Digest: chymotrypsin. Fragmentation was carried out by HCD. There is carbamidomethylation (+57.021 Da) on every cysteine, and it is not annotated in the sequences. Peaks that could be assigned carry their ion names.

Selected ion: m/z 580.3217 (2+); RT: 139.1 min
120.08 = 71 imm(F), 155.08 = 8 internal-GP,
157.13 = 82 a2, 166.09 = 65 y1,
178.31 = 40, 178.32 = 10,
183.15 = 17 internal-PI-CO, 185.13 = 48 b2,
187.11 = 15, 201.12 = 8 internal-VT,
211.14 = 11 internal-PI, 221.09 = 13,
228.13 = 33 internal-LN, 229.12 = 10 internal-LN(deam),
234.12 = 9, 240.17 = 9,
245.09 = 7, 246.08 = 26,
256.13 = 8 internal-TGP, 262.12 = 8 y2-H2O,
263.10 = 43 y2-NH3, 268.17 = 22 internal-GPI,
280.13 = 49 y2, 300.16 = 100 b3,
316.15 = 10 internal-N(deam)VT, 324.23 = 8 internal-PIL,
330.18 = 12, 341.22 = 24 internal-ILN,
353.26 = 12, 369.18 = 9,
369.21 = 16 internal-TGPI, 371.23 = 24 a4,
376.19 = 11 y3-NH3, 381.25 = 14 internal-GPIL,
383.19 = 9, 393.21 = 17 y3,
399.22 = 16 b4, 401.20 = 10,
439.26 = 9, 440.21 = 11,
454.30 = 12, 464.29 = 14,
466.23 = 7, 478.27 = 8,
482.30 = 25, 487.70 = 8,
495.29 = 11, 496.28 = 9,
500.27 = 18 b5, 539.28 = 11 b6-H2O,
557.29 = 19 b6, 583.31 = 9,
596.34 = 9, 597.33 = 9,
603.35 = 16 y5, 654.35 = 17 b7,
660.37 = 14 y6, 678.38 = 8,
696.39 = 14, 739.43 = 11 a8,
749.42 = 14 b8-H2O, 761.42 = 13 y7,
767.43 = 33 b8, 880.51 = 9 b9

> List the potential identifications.
1. ALN(deam)VTGPILNF - very high, 99%